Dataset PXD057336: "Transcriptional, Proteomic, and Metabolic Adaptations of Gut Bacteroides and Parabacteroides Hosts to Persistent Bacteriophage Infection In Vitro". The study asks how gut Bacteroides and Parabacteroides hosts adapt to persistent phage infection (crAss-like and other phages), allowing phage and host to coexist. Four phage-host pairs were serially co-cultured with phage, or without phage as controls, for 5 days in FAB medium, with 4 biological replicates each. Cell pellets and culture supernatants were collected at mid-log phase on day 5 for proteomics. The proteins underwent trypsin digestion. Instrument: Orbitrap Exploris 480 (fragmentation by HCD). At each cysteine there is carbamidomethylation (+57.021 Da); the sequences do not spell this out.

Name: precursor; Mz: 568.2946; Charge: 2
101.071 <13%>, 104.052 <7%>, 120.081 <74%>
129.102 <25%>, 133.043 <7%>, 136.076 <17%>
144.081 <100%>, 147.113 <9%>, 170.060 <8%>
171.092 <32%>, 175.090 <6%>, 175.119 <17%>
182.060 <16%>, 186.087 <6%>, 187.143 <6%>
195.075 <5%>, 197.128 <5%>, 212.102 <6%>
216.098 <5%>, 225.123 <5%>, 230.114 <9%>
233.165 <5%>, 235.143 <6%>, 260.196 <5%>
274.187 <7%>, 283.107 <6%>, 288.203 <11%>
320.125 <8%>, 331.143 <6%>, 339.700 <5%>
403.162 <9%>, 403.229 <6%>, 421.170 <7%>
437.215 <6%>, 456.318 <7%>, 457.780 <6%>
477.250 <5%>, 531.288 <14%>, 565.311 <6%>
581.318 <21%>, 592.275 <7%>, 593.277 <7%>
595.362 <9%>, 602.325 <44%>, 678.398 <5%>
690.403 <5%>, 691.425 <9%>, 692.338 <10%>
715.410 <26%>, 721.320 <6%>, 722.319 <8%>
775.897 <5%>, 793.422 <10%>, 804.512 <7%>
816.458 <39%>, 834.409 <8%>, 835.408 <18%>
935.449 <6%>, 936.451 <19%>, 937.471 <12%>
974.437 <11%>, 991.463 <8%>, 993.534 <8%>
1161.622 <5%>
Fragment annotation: y1 at 175.119, y2 at 274.187, y3 at 403.229, y4 at 531.288, y5 at 602.325, y6 at 715.410, y7 at 816.458, b3 at 320.125, b4 at 421.170, b4-H2O at 403.162, Q immonium at 101.071, F immonium at 120.081
Top candidate: DGFTLAQEVR
Est. probability: 90%
Mods: none | Elemental formula: C49H78N14O17 | Precursor mass error: +6.8 ppm | Share of listed intensity explained: 32% | Bond coverage: 7 of 9 | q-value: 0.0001 | Precursor neutral mass: 1134.575 Da | Order not fixed by the main ion series: D1-F3